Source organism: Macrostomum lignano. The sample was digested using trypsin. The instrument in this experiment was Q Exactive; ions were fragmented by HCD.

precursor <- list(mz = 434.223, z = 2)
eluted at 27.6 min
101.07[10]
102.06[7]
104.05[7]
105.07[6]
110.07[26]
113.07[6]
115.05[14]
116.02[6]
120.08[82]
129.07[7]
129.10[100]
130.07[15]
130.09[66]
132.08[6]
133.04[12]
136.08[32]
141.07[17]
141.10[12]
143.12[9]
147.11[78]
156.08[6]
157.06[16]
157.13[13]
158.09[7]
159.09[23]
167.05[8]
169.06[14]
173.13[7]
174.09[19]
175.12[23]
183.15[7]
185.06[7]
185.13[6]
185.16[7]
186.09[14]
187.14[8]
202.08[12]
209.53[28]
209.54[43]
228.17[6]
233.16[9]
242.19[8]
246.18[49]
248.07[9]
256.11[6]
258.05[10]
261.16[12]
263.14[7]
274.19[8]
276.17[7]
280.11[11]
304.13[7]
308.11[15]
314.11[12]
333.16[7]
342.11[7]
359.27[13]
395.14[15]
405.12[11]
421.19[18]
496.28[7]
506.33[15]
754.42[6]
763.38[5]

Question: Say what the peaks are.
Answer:
147.11 → y1+
246.18 → y2+
359.27 → y3+
506.33 → y4+
202.08 → b2+
129.10 → y1-H2O+
130.09 → y1-NH3+
228.17 → y2-H2O+
185.06 → b2-NH3+
174.09 → a2+
395.14 → int SC[Carbamidomethyl]F
421.19 → int C[Carbamidomethyl]FL
120.08 → imm. F
133.04 → imm. C(cam)

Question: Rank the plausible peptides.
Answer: {"NSC[Carbamidomethyl]FLVK": "99%"}

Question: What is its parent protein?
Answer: PDZ domain-containing protein (A0A1I8GBC0), residues 3466 to 3472 (shared; other genes: 3).